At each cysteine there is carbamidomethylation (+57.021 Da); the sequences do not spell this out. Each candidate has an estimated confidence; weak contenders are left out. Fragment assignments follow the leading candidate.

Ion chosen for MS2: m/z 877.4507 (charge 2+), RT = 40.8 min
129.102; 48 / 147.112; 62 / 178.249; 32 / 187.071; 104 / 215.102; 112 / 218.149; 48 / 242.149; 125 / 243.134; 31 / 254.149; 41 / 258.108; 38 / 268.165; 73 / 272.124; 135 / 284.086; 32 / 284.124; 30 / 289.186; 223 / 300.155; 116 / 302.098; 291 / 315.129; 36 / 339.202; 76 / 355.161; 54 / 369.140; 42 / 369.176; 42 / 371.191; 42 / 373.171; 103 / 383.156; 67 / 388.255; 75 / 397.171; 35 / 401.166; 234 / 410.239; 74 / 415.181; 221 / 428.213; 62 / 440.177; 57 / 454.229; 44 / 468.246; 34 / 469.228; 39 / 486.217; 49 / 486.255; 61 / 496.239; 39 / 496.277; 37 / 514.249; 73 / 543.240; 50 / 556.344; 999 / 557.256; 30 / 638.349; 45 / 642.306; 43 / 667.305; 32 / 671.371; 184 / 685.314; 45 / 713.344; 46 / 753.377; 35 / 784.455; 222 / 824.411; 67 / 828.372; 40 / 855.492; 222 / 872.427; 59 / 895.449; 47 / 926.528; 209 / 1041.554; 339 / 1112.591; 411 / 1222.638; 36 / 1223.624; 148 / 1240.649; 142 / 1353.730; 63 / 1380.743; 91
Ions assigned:
147.112 → y1 +K
218.149 → y2 +A
289.186 → y3 +A
388.255 → y4 +V
556.344 → y6 +PA
671.371 → y7 +D
784.455 → y8 +L
855.492 → y9 +A
926.528 → y10 +A
1041.554 → y11 +D
1112.591 → y12 +A
1240.649 → y13 +Q
1353.730 → y14 +L
215.102 → b2 +VD
272.124 → b3 +G
401.166 → b4 +E
514.249 → b5 +L
642.306 → b6 +Q
713.344 → b7 +A
828.372 → b8 +D
129.102 → y1-H2O
1222.638 → y13-H2O
1223.624 → y13-NH3
383.156 → b4-H2O
496.239 → b5-H2O
373.171 → a4
486.255 → a5
187.071 → int. GE
242.149 → int. LQ
243.134 → int. EL
258.108 → int. ADA
268.165 → int. PAV
284.086 → int. DGE-H2O
284.124 → int. DPA
300.155 → int. GEL
302.098 → int. DGE
315.129 → int. QAD
339.202 → int. PAVA
371.191 → int. ELQ
410.239 → int. PAVAA
415.181 → int. DGEL
428.213 → int. GELQ
Sequence: VDGELQADAALDPAVAAK
Certainty: near certain, 99%
Mods: none
Formula: C75H124N20O28
Bond coverage: 15 of 17
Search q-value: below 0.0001

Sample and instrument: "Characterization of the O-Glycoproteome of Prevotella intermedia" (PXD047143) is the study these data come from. Sample species: Prevotella intermedia ATCC 25611 = DSM 20706. Sample conditions: strain: ATCC 25611. Peptides were generated by digestion with trypsin. Mass spectrometer: Orbitrap Fusion Lumos.